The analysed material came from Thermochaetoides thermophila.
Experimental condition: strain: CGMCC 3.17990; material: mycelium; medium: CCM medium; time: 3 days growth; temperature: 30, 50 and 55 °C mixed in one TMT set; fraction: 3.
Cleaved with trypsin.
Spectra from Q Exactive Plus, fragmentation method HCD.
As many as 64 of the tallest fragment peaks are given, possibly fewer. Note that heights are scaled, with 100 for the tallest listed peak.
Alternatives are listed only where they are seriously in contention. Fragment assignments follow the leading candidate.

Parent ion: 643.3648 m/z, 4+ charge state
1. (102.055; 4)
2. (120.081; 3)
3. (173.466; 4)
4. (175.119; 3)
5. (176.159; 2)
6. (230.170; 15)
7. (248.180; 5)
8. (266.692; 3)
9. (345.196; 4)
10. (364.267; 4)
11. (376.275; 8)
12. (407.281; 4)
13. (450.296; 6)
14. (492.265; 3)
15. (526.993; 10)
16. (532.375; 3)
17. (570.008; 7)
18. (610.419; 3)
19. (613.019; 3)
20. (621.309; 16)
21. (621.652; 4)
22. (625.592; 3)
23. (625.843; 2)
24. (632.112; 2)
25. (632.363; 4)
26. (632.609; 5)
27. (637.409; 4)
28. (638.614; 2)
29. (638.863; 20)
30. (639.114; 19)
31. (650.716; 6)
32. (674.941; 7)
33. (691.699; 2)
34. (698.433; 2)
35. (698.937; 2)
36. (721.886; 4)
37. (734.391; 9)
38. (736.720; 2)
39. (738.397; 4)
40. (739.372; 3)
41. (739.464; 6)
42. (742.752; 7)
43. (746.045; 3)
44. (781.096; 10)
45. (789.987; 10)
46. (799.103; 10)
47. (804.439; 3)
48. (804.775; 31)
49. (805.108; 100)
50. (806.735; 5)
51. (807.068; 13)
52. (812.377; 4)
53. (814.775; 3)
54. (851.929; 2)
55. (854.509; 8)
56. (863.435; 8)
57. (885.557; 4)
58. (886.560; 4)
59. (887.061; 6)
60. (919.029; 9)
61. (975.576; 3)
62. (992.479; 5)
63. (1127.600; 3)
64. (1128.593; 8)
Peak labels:
- 376.275: y1 +K[+229.1629]
- 364.267: y3^3+ +K[+229.1629]K[+229.1629]
- 610.419: y4^2+ +E
- 407.281: y4^3+
- 674.941: y5^2+ +E
- 450.296: y5^3+
- 739.464: y6^2+ +E
- 789.987: y7^2+ +T
- 526.993: y7^3+
- 854.509: y8^2+ +E
- 570.008: y8^3+
- 919.029: y9^2+ +E
- 613.019: y9^3+
- 975.576: y10^2+ +I
- 650.716: y10^3+
- 742.752: y12^3+ +FE
- 345.196: b1 +[+229.1629]-D
- 492.265: b2 +F
- 621.309: b3 +E
- 734.391: b4 +I
- 863.435: b5 +E
- 992.479: b6 +E
- 638.863: precursor-H2O^4+
- 639.114: precursor-NH3^4+
- 102.055: E immonium
- 120.081: F immonium
- 230.170: tag ion
Top candidate: [+229.1629]-DFEIEETEEEK[+229.1629]K[+229.1629]K[+229.1629]
Est. probability: 99%
Mods: a TMT 6/10/11-plex tag on the N-terminus, a TMT 6/10/11-plex tag on K11, a TMT 6/10/11-plex tag on K12 and a TMT 6/10/11-plex tag on K13 | Molecular formula: C103[13C]16H192N20[15N]4O37 | Calculated mass: 2569.4298 Da | Precursor error: +0.1 ppm | Intensity explained: 43% | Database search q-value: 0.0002 | From protein: Heat shock protein hsp90-like protein (CTHT_0068330, G0SH15) | Position in protein: 528-540 | Neutral mass: 2569.430 Da